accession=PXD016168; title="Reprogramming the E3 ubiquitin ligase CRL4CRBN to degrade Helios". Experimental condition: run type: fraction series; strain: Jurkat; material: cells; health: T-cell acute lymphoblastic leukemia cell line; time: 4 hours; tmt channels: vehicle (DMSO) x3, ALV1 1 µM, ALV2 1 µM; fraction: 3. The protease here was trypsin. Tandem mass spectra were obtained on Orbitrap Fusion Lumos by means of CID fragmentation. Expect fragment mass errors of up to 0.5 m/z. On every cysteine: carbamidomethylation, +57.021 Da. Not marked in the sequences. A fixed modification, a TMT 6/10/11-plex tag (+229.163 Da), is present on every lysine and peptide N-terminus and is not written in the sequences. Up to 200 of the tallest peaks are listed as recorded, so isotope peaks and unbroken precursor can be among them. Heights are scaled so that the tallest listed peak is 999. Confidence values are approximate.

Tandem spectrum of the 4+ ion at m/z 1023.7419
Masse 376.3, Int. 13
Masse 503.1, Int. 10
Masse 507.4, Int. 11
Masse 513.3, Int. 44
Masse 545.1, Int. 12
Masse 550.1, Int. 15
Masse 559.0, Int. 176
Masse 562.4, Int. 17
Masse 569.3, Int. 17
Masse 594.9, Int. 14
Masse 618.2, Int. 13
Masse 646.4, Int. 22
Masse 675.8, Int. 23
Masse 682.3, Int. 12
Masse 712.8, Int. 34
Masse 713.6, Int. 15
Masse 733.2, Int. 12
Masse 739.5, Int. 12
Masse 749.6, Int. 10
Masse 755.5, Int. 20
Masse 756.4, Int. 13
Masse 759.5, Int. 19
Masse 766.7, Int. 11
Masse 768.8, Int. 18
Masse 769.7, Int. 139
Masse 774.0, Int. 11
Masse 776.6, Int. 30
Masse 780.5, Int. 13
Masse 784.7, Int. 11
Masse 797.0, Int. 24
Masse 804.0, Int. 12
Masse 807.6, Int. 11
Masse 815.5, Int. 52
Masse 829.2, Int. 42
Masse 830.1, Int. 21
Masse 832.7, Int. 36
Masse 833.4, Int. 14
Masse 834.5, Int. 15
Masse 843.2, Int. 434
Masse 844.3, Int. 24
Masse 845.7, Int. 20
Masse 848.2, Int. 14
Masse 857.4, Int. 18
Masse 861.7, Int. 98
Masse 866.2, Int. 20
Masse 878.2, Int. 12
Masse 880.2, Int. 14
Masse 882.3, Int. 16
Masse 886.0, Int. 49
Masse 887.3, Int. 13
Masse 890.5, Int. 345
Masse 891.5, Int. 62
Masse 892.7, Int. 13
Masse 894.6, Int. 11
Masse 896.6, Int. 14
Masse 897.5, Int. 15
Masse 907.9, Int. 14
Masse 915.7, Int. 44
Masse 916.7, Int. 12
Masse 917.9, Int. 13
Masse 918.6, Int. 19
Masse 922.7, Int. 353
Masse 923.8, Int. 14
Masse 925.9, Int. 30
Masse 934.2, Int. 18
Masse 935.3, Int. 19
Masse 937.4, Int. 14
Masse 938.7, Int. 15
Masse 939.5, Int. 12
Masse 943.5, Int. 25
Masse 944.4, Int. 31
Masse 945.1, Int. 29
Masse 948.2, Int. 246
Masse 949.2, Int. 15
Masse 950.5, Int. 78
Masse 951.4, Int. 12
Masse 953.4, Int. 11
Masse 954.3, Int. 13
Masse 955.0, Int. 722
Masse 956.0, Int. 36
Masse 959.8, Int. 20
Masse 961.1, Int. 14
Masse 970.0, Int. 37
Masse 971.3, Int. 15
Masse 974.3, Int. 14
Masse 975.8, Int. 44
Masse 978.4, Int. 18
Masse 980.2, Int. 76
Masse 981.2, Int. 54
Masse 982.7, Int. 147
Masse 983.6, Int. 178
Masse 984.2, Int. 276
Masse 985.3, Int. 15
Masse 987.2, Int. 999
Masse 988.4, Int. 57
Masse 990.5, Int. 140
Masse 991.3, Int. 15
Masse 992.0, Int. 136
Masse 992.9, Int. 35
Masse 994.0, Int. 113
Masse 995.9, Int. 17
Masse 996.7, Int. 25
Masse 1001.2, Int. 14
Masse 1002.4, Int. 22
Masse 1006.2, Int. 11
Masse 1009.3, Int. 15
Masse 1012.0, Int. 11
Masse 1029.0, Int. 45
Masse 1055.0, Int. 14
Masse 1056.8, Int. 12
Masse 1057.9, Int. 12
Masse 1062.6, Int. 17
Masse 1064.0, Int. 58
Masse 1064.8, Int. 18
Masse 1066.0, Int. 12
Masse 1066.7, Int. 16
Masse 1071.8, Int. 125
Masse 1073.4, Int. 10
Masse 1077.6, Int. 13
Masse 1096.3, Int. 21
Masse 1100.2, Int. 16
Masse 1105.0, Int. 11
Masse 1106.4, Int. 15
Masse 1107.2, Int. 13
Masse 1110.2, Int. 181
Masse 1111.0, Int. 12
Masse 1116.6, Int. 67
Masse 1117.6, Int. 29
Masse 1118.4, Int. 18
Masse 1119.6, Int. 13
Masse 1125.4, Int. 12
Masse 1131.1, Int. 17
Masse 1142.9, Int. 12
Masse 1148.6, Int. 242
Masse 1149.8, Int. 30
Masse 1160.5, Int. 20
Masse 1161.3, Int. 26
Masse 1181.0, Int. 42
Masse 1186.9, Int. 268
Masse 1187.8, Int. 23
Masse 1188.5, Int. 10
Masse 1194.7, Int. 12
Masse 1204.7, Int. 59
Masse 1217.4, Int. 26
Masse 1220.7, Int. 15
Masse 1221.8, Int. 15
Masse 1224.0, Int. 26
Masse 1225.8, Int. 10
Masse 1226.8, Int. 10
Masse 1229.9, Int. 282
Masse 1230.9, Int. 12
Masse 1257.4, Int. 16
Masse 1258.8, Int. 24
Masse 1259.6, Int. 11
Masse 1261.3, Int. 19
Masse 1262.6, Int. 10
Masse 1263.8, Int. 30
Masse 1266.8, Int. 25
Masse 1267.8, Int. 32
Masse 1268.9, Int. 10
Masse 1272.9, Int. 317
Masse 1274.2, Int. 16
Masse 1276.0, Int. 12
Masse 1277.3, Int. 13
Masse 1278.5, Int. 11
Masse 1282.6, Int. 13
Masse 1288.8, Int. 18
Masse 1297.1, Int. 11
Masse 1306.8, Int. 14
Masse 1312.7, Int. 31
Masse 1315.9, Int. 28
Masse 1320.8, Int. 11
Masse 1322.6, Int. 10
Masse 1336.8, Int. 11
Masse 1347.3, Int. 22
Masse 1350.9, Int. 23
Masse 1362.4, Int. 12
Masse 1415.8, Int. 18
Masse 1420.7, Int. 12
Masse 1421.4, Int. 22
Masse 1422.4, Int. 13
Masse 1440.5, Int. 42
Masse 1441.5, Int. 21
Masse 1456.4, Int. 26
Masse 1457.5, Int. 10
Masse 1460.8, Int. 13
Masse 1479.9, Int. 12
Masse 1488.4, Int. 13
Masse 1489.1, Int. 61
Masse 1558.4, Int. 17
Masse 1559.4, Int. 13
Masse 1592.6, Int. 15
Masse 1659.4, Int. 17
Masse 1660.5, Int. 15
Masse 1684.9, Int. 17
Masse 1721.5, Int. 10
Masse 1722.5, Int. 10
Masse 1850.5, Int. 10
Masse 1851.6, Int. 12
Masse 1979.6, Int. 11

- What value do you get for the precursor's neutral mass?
  Using (m/z − 1.00728) × 4, the mass is 4090.938 Da.

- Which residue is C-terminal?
  Glutamate, E.

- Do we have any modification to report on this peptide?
  No, nothing to report.

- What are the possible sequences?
    SISEIKPPNLFPLAPQEITHCHDEDDDEEEE: confident

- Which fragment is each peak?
  559.0 b6^2; 646.4 b4; 769.7 b10^2; 843.2 b11^2; 890.5 y22^3; 948.2 b13^2; 983.6 b14^2; 990.5 b22^3; 1064.0 y17^2; 1071.8 b24^3; 1096.3 b16^2; 1110.2 b25^3; 1116.6 b6; 1117.6 b6 isotope; 1148.6 b26^3; 1186.9 b27^3 or y28-H2O^3; 1204.7 y20^2; 1217.4 b18^2; 1229.9 b28^3; 1267.8 b19^2; 1272.9 b29^3; 1421.4 y11; 1422.4 y11 isotope

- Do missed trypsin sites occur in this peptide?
  Missed sites: 0.

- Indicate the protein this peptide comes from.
  Cytosolic purine 5'-nucleotidase (NT5C2, P49902), residues 527 to 557.

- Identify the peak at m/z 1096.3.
  mz=1096.3; ion=b16^2; description=the first 16 residues (SISEIKPPNLFPLAPQ), charge 2+

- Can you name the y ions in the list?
  y11, y17, y20 and y22.